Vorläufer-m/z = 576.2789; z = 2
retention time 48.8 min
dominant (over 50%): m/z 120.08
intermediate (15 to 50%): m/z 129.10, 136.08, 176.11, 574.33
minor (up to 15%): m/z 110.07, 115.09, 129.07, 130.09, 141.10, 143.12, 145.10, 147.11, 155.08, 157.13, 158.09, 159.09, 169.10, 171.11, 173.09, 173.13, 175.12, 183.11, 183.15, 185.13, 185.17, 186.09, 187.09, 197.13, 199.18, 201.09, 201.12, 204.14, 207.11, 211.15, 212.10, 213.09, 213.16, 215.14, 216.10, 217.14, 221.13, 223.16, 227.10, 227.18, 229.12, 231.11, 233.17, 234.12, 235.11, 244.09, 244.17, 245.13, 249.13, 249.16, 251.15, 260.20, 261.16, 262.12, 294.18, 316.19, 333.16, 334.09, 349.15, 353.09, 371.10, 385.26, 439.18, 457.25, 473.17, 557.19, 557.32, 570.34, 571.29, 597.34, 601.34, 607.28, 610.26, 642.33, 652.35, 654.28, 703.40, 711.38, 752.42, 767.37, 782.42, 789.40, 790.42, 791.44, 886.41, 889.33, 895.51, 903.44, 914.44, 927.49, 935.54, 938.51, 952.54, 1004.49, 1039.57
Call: FTNFANYFK (very high, 99%)
Modified residues: none
Theoretical neutral mass: 1150.5447 Da
Mass error: -1.3 ppm
Bond coverage: 8 of 8
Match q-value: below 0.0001
Neutral mass: 1150.543 Da
Order not fixed by the main ion series: none
Peak identities: 120.08 is imm. F, 129.10 is y1-H2O, 136.08 is imm. Y, 147.11 is y1, 221.13 is a2, 130.09 is y1-NH3, 903.44 is y7, 642.33 is y5, 294.18 is y2, 789.40 is y6, 571.29 is y4, 249.13 is b2, 457.25 is y3, 231.11 is b2-H2O, 1004.49 is y8, 333.16 is NFA internal, 886.41 is y7-NH3, 349.15 is ANY internal

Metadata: Proteolytic enzyme: trypsin. Precursors were fragmented using HCD.